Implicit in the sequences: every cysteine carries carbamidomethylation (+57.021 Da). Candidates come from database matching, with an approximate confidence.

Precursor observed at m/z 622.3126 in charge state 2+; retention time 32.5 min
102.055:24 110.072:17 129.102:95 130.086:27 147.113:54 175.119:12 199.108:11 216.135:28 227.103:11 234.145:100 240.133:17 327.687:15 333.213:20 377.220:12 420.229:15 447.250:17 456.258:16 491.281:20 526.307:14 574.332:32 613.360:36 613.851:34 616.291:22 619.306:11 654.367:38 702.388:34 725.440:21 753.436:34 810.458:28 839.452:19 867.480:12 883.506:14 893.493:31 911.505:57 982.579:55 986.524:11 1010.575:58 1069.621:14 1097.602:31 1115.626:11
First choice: EQFHQGTAAVR
Probability: 90%
Modifications: none
Elemental formula: C53H82N18O17
Precursor error: +0.1 ppm
Intensity explained: 15%
Neutral mass: 1242.611 Da
Peak labels:
102.055 24 a1
110.072 17 imm H
129.102 95 ?
130.086 27 ?
147.113 54 ?
175.119 12 y1
199.108 11 ?
216.135 28 ?
227.103 11 ?
234.145 100 ?
240.133 17 ?
327.687 15 ?
333.213 20 ?
377.220 12 ?
420.229 15 y8++
447.250 17 ?
456.258 16 ?
491.281 20 ?
526.307 14 ?
574.332 32 y6
613.360 36 ?
613.851 34 ?
616.291 22 ?
619.306 11 ?
654.367 38 ?
702.388 34 y7
725.440 21 ?
753.436 34 ?
810.458 28 ?
839.452 19 y8
867.480 12 ?
883.506 14 ?
893.493 31 ?
911.505 57 ?
982.579 55 ?
986.524 11 y9
1010.575 58 ?
1069.621 14 ?
1097.602 31 ?
1115.626 11 ?
Looks chimeric with: RQLQQVGTVSK (2+, m/z 622.36): 147.11 = y1, 234.15 = y2, 333.21 = y3, 491.28 = y5, 526.31 = b4, 654.37 = b5, 753.44 = b6, 810.46 = b7, 911.51 = b8, 1010.58 = b9

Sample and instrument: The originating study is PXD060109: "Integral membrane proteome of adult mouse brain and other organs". The origin of the sample is Mus musculus. Sample details: genotype: wild type; material: intestine; extract: integral membrane fraction (carbonate-extracted); time: adult. Digest: trypsin.